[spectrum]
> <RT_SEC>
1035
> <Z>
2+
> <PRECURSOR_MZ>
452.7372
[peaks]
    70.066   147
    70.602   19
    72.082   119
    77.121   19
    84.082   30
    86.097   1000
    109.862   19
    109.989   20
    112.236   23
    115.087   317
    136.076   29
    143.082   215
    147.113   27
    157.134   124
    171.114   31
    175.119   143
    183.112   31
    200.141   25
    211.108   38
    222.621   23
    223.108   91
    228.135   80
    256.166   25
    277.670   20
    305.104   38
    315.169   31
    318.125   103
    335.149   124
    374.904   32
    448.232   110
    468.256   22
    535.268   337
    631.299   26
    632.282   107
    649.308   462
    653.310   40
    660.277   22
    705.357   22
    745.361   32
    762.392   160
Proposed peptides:
* AALNSIC(+57.02)R (0.99)
Molecular formula: C36H65N13O12S
Theoretical neutral mass: 903.4596 Da
Intensity explained: 77%
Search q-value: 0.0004
Source protein: Uncharacterized protein (SMACR_05462, A0A8S8ZMA1)
Residues: 257-264
Measured neutral mass: 903.460 Da
Residues whose order the peaks leave open: none
Ions assigned:
| m/z | ion |
|---|---|
| 86.10 | imm L/I |
| 115.09 | a(2) |
| 143.08 | b(2) |
| 175.12 | y(1) |
| 200.14 | LN-CO internal |
| 228.14 | LN internal |
| 256.17 | b(3) |
| 315.17 | LNS internal |
| 318.13 | y(2)-NH3 |
| 335.15 | y(2) |
| 448.23 | y(3) |
| 535.27 | y(4) |
| 631.30 | y(5)-H2O |
| 632.28 | y(5)-NH3 |
| 649.31 | y(5) |
| 745.36 | y(6)-NH3 |
| 762.39 | y(6) |

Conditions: Source species: Sordaria macrospora. Experimental condition: genotype: wild type; medium: SWG medium. Peptides were produced with trypsin as the protease. Peptides were fragmented with HCD and the spectra were recorded on Q Exactive HF.